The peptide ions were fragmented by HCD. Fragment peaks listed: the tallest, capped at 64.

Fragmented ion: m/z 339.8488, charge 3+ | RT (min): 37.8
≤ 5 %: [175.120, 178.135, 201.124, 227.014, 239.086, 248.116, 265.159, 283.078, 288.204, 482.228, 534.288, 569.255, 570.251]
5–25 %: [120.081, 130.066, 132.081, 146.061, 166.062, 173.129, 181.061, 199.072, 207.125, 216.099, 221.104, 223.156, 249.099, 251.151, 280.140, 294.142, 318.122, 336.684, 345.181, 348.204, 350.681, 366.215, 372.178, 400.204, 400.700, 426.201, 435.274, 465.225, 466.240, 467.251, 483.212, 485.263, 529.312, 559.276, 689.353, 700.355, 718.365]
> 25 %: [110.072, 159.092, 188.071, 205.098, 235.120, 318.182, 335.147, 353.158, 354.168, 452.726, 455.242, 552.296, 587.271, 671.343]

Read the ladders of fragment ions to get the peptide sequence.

Given a precursor m/z of 339.8488 and a charge of 3+, the neutral mass equals 1016.525 Da.

y ladder (C-terminus first), start = water + proton (19.018):
y1 205.098: +186.080 = W
y2 318.182: +113.084 = L/I
y3 455.242: +137.060 = H
y4 552.296: +97.054 = P
y5 689.353: +137.057 = H
From: last y ion; to: whole peptide (MH+); difference: 328.18 = a stretch that the mass alone does not identify

For the b series, read from the N-terminus and start from a proton (1.007):
b2 201.124: +200.117 = possibly L/I + S, or T + V
b4 466.240: +265.116 = possibly H + Q
b6 700.355: +234.115 = possibly A + Y, or F + S, or H + P
From: last b ion; to: whole peptide (MH+ - H2O); difference: 299.17 = possibly L/I + W

Across the two ladders, b 201.124 to the complement of y 689.353: 128.06 = Q

Partial sequence: <200.117>QHPHLW. Any L could be I.

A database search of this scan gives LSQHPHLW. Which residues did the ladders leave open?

LS weighs 200.116, for the gap of 200.117.
Calculated mass 1016.519 Da; observed 1016.525 Da.

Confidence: firm
Marked peaks:
- immonium H, 110.072
- immonium W, 159.092
- a2, 173.129
- b2, 201.124
- y1, 205.098
- y2, 318.182
- internal-SQH-H2O, 335.147
- y5²⁺, 345.181
- internal-PHL, 348.204
- b6²⁺, 350.681
- internal-SQH, 353.158
- internal-HPH, 372.178
- y6-NH3²⁺, 400.700
- y7²⁺, 452.726
- y3, 455.242
- b4, 466.240
- internal-HPHL, 485.263
- y4-H2O, 534.288
- y4, 552.296
- y5, 689.353
- b6, 700.355